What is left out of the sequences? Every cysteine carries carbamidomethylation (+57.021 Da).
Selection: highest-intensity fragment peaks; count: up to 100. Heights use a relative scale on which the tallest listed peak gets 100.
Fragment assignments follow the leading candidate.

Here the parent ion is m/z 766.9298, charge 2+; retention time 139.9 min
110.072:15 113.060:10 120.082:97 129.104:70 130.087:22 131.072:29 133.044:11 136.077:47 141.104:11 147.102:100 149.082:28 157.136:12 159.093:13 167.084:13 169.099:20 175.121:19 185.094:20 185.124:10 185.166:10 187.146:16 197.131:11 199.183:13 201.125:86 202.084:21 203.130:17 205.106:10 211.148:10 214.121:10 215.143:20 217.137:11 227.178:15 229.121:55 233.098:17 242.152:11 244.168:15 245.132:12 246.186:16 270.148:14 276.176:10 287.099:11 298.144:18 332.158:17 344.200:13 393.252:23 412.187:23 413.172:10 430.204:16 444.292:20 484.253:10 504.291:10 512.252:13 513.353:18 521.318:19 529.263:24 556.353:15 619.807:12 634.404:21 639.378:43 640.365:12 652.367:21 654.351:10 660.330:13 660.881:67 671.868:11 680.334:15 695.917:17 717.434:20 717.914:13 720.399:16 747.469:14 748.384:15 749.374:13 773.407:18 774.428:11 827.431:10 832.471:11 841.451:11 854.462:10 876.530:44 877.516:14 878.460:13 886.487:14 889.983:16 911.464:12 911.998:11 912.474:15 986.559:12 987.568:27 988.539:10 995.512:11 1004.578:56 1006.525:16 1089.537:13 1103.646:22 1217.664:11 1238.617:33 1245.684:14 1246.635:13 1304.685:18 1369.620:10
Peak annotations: 246.186 y2 +VK; 393.252 y3 +F; 521.318 y4 +Q; 634.404 y5 +L; 747.469 y6 +L; 876.530 y7 +E; 1004.578 y8 +Q; 1103.646 y9 +V; 229.121 b2 +DL; 430.204 b4 +SN; 529.263 b5 +V; 129.104 y1-H2O; 130.087 y1-NH3; 504.291 y4-NH3; 986.559 y8-H2O; 987.568 y8-NH3; 298.144 b3-H2O; 412.187 b4-H2O; 413.172 b4-NH3; 995.512 b9-NH3; 201.125 a2; 120.082 immonium F
Call: DLSNVQELLQFVK
Chance of being right: 99%
Formula: C69H113N17O22 | Theoretical neutral mass: 1531.8246 Da | Mass error: +13.3 ppm | Matched intensity: 34% | Backbone bonds with an ion: 9 of 12 | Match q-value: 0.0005 | Protein: Protein O-glucosyltransferase 1 (POGLUT1, Q8NBL1) | Neutral mass: 1531.845 Da | Residues the ladder does not order: D1-L2, S3-N4, V12-K13

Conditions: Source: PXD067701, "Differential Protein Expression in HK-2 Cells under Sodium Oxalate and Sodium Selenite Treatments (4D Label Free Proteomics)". The sample is from Homo sapiens. The protease here was trypsin. Note that the data were acquired on Q Exactive with HCD fragmentation.